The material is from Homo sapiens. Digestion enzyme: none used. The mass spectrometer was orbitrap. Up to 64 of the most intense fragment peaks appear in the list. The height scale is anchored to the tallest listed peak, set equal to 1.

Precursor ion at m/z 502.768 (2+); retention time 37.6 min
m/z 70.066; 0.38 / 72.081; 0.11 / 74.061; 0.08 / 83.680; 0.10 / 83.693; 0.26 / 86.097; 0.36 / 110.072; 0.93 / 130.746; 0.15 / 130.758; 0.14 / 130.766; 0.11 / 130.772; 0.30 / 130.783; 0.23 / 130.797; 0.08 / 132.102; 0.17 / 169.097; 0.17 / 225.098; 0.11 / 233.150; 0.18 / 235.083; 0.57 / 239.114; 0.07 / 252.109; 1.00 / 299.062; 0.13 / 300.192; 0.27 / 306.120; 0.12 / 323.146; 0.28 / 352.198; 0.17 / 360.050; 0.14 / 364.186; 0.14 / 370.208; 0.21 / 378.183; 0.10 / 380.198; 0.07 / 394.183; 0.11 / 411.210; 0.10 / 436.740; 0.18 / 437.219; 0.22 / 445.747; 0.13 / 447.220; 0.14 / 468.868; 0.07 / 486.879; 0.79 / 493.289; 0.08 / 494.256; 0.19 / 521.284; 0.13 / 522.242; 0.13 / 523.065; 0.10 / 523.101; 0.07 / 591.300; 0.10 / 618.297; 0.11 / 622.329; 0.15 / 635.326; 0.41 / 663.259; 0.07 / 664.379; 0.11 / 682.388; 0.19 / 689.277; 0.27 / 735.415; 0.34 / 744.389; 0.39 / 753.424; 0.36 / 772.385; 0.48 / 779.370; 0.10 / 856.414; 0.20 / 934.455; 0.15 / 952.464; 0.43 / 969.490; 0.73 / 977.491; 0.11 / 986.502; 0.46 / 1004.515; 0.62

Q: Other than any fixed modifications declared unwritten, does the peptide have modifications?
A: No, none to report.

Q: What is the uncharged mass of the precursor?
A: Computed: 1003.521 Da. Method: (m/z − 1.00728) × 2.

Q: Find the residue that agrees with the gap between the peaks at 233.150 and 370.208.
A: Between the peaks lies a gap of 137.058, matching histidine (H), for which the residue mass is 137.059.

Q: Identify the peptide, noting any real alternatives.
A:
* NHAAQLHTL: 99%

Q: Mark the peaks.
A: b2 (252.109) | Imm-H (110.072) | b2-NH3 (235.083) | b7 (772.385) | b6 (635.326) | a7 (744.389) | Imm-L/I (86.097) | y7 (753.424) | y7-H2O (735.415) | b3 (323.146) | b8++ (437.219) | y3 (370.208) | b8-NH3 (856.414) | prec-NH3++ (494.256) | y6 (682.388) | y2 (233.150) | y8-H2O++ (436.740) | y1 (132.102) | y3-H2O (352.198) | b5 (522.242) | y8++ (445.747) | b3-NH3 (306.120) | y6-H2O (664.379) | b4 (394.183) | b6-NH3 (618.297) | b7-NH3++ (378.183) | Imm-T (74.061) | internal HT (239.114)

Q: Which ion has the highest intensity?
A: m/z 252.109 is identified as b2, representing the first 2 residues (NH), charge 1+.

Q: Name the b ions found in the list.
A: b2, b3, b4, b5, b6, b7 and b8.

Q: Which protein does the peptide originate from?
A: MAU2 chromatid cohesion factor homolog (MAU2, Q9Y6X3), residues 376 to 384.

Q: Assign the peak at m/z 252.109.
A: The ion at m/z 252.109 is b2, corresponding to the first 2 residues (NH), charge 1+.